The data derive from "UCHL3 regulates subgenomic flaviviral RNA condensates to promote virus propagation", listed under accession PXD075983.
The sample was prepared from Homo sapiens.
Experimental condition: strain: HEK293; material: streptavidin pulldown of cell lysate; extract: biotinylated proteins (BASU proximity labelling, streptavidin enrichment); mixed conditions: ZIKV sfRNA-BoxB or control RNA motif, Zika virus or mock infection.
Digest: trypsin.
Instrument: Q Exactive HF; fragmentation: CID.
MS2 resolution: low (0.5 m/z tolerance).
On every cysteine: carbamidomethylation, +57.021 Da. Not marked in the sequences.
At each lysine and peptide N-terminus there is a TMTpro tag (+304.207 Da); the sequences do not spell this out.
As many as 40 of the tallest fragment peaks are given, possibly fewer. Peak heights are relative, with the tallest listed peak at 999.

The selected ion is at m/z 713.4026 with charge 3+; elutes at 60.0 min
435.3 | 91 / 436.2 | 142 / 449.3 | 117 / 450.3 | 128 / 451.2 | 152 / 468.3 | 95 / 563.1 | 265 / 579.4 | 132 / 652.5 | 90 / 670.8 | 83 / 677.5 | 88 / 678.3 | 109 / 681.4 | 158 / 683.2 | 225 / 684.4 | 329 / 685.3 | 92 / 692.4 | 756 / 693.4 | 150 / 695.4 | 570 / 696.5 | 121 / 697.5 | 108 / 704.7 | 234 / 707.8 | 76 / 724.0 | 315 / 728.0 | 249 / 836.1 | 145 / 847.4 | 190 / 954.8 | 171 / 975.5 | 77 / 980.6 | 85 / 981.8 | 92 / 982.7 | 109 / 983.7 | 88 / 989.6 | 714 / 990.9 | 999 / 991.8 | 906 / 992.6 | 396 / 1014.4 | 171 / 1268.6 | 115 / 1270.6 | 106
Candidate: YTDNSEKPSGK - very strong, 99%
Modified residues: only the fixed ones
Precursor error: +1.1 ppm
Share of listed intensity explained: 31%
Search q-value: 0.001
Observed mass: 2137.186 Da
Residues the ladder does not order: T2-D3, S5-E6, P8-G10
Fragment annotation: 451.2: y1; 468.3: b1; 563.1: y5 2+; 670.8: y7 2+; 684.4: b3; 685.3: b3 iso1; 692.4: y4; 693.4: y4 iso1; 707.8: p-H2O 3+; 724.0: b7 2+; 728.0: y8 2+; 836.1: y10 2+; 1014.4: b6